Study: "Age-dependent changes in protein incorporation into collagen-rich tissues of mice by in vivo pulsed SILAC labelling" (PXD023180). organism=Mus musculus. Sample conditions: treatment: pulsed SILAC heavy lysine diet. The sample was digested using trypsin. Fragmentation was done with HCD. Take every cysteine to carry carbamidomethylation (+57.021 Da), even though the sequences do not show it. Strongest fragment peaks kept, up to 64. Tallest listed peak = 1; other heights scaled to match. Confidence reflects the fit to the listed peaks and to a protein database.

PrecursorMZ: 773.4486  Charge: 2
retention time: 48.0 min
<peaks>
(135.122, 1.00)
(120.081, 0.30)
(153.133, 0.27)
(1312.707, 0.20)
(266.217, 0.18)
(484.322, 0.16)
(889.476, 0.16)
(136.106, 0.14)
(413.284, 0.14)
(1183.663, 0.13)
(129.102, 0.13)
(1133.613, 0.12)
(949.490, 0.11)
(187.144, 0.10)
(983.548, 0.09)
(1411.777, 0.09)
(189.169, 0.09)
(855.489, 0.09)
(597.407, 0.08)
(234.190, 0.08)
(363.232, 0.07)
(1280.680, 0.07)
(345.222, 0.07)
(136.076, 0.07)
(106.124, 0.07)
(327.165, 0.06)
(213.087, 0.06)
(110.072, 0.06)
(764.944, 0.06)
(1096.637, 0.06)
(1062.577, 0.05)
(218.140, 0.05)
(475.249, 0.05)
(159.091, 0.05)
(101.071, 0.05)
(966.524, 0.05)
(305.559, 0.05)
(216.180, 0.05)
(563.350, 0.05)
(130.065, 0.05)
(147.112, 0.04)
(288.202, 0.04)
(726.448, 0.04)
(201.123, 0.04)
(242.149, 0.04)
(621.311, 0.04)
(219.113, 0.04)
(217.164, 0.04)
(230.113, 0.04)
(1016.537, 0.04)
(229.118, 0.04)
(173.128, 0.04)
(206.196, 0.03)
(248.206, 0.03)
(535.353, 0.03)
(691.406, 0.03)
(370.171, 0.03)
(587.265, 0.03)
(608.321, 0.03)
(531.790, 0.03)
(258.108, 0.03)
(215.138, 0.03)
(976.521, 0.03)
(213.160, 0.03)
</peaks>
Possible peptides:
1) K[Label:13C(6)]VESLQEEIAFLK[Label:13C(6)], probability 99%
Elemental formula: C58[13C]12H116N16O22; Precursor error: -1.7 ppm; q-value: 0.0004; Protein: Vimentin (Vim, P20152); Protein positions: 223-235; Organism: Mus musculus; Residues the ladder does not order: none
Peak labels:
135.122  y1-H2O
120.081  F immonium
153.133  y1
1312.707  y11
266.217  y2
484.322  y4
136.106  y1-NH3
413.284  y3
1183.663  y10
1133.613  b10
949.490  b8
983.548  y8
1411.777  y12
855.489  y7
597.407  y5
234.190  b2
363.232  b3
1280.680  b11
345.222  b3-H2O
1096.637  y9
1062.577  b9
475.249  b8++
101.071  Q immonium
966.524  y8-NH3
216.180  b2-H2O
563.350  b5
726.448  y6
201.123  internal SL
242.149  internal LQ
219.113  internal AF
217.164  b2-NH3
230.113  internal QE-CO
229.118  internal VE
173.128  internal SL-CO
206.196  a2
248.206  y2-H2O
535.353  a5
691.406  b6
531.790  b9++
258.108  internal QE